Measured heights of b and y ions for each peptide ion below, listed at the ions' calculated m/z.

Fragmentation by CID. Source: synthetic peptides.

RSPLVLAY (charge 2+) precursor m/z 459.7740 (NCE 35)
[182.081, 390] (y1)
[253.118, 200] (y2)
[277.176, 10] (b5 2+)
[333.719, 180] (b6 2+)
[366.202, 160] (y3)
[369.237, 1000] (b7 2+)
[454.277, 20] (b4)
[553.346, 230] (b5)
[666.430, 370] (b6)
[737.467, 820] (b7)

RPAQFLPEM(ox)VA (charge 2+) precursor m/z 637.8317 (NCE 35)
[254.161, 20] (b2)
[336.159, 30] (y3)
[453.257, 20] (b4)
[543.774, 350] (b9 2+)
[562.254, 530] (y5)
[593.308, 1000] (b10 2+)
[600.325, 50] (b5)
[675.338, 40] (y6)
[713.409, 610] (b6)
[822.407, 10] (y7)
[939.505, 40] (b8)
[1086.540, 90] (b9)

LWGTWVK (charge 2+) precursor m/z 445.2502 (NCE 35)
[300.171, 430] (b2)
[388.708, 20] (y6 2+)
[533.308, 20] (y4)
[590.330, 1000] (y5)
[743.388, 10] (b6)
[776.409, 100] (y6)

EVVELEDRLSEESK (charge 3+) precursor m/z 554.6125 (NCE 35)
[229.118, 80] (b2)
[234.145, 20] (y2)
[290.135, 20] (y5 2+)
[346.677, 30] (y6 2+)
[363.187, 20] (y3)
[424.727, 20] (y7 2+)
[482.241, 180] (y8 2+)
[485.746, 30] (b8 2+)
[492.230, 80] (y4)
[542.288, 470] (b9 2+)
[546.762, 700] (y9 2+)
[579.262, 180] (y5)
[603.304, 790] (y10 2+)
[650.325, 20] (b11 2+)
[667.825, 1000] (y11 2+)
[692.346, 80] (y6)
[699.356, 20] (b6)
[714.846, 20] (b12 2+)
[717.360, 370] (y12 2+)
[766.894, 10] (y13 2+)
[814.383, 30] (b7)

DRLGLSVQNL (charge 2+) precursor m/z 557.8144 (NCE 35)
[246.145, 240] (y2)
[272.135, 90] (b2)
[371.216, 20] (b7 2+)
[374.203, 280] (y3)
[385.219, 80] (b3)
[435.246, 130] (b8 2+)
[442.241, 100] (b4)
[473.272, 100] (y4)
[492.267, 710] (b9 2+)
[500.301, 60] (y9 2+)
[642.357, 200] (b6)
[673.388, 40] (y6)
[730.409, 90] (y7)
[741.425, 800] (b7)
[843.493, 170] (y8)
[869.484, 1000] (b8)
[983.527, 90] (b9)

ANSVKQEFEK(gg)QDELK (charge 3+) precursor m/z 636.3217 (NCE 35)
[186.087, 40] (b2)
[260.197, 260] (y2)
[273.119, 40] (b3)
[372.188, 80] (b4)
[379.196, 10] (b7 2+)
[389.239, 140] (y3)
[437.735, 260] (y6 2+)
[452.730, 30] (b8 2+)
[500.283, 60] (b5)
[502.256, 80] (y7 2+)
[504.266, 250] (y4)
[517.251, 50] (b9 2+)
[575.791, 420] (y8 2+)
[628.341, 150] (b6)
[702.349, 80] (b11 2+)
[704.341, 70] (y10 2+)
[757.384, 210] (b7)
[759.863, 350] (b12 2+)
[768.389, 650] (y11 2+)
[817.923, 410] (y12 2+)
[824.384, 260] (b13 2+)
[861.439, 1000] (y13 2+)
[874.463, 320] (y6)
[880.926, 190] (b14 2+)
[904.452, 180] (b8)
[918.460, 100] (y14 2+)
[1003.505, 180] (y7)
[1033.495, 150] (b9)
[1150.574, 20] (y8)
[1279.616, 10] (y9)
[1407.675, 10] (y10)